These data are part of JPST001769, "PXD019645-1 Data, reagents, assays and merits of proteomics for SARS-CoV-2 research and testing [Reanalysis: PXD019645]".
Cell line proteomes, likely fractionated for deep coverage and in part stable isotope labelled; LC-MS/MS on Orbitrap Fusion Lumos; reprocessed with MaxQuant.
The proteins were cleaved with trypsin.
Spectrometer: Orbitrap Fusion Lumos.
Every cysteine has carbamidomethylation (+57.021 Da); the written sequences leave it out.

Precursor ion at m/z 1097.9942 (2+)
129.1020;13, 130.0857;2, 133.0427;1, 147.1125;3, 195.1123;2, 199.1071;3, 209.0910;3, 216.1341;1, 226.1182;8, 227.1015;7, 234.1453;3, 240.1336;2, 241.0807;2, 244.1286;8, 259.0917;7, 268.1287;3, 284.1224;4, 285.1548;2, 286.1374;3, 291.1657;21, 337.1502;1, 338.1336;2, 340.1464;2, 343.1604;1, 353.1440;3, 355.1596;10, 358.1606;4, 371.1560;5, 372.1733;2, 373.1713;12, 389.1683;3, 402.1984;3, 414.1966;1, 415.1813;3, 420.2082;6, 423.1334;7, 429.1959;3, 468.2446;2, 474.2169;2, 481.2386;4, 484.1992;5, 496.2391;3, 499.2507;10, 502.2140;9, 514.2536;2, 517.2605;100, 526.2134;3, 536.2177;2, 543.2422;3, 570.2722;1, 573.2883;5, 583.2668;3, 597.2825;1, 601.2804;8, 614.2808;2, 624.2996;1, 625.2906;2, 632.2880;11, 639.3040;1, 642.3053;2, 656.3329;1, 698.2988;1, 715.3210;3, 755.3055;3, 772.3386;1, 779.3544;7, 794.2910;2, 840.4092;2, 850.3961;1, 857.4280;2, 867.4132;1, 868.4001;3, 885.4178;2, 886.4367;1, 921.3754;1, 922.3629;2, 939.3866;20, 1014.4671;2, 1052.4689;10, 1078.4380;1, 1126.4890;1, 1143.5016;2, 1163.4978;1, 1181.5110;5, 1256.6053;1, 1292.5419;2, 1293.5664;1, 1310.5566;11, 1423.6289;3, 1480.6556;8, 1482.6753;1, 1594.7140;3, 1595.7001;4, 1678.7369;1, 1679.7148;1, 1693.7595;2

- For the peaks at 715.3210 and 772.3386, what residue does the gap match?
  The spacing comes out at 57.0176. That corresponds to glycine (G), residue mass 57.0215.

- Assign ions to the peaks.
  129.1020 → y1-H2O
130.0857 → y1-NH3
133.0427 → immonium C(cam)
147.1125 → y1
216.1341 → a2
226.1182 → b2-H2O
227.1015 → b2-NH3
234.1453 → y2
241.0807 → int. EE-H2O
244.1286 → b2
259.0917 → int. EE
284.1224 → int. PEG
285.1548 → int. NGI
291.1657 → y3
343.1604 → int. EVN
355.1596 → b3-H2O
358.1606 → int. EEV
371.1560 → int. PEGS
372.1733 → int. IEE
373.1713 → b3
402.1984 → y4-H2O
414.1966 → int. NGIE
420.2082 → y4
423.1334 → int. CFD
429.1959 → int. GIEE
474.2169 → a4
484.1992 → b4-H2O
499.2507 → y5-H2O
502.2140 → b4
517.2605 → y5
536.2177 → int. ICFD
573.2883 → a5
583.2668 → b5-H2O
601.2804 → b5
614.2808 → y6-H2O
632.2880 → y6
698.2988 → b6-NH3
715.3210 → b6
772.3386 → b7
779.3544 → y7
867.4132 → b8-H2O
868.4001 → b8-NH3
885.4178 → b8
921.3754 → y8-H2O
922.3629 → y8-NH3
939.3866 → y8
1014.4671 → b9
1052.4689 → y9
1126.4890 → b10-NH3
1143.5016 → b10
1163.4978 → y10-H2O
1181.5110 → y10
1256.6053 → b11
1292.5419 → y11-H2O
1310.5566 → y11
1423.6289 → y12
1480.6556 → y13
1594.7140 → y14
1678.7369 → b14
1693.7595 → y15

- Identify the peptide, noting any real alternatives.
  - DKEEVNGIEEICFDPEGSK [very high]

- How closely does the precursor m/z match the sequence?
  Error +0.1 ppm vs. calculated m/z 1097.9941.

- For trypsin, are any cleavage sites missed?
  Yes; the enzyme missed 1, after K2.